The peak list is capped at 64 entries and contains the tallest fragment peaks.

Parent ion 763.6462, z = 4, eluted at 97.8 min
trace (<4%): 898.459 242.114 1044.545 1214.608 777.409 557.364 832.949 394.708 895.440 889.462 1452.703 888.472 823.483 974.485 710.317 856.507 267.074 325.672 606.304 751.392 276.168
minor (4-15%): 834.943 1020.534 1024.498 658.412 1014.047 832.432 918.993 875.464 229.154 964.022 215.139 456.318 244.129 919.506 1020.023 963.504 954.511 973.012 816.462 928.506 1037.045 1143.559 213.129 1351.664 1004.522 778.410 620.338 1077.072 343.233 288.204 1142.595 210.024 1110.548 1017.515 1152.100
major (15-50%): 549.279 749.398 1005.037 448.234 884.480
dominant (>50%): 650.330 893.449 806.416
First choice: TLKLTTPTYGDLNHLVSATMSGVTTC(+57.02)LR with an M+1 precursor
Confidence: 0.90
PTMs: carbamidomethylation on C26
Cleavages seen: 18 of 27
Order not fixed by the main ion series: T1-L2, P7-T8, Y9-H14, S17-A18, L27-R28
Fragment annotation:
- 288.20: y2
- 448.23: y3
- 549.28: y4
- 650.33: y5
- 325.67: y5++
- 749.40: y6
- 806.42: y7
- 893.45: y8
- 1024.50: y9
- 215.14: b2
- 343.23: b3
- 456.32: b4
- 557.36: b5
- 658.41: b6
- 856.51: b8
- 778.41: b14++
- 834.94: b15++
- 884.48: b16++
- 963.50: b18++
- 1014.05: b19++
- 394.71: y7-H2O++
- 918.99: b17-H2O++
- 954.51: b18-H2O++
- 1005.04: b19-H2O++
- 1142.60: b22-H2O++
- 244.13: internal SGV

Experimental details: Sample origin: Homo sapiens. Experimental condition: material: lung tissue; clinical group: adjacent non-malignant lung tissue; method: nanoLC-MS/MS, Q Exactive Plus, data-dependent, label-free. Digest: trypsin. Dissociation method: HCD.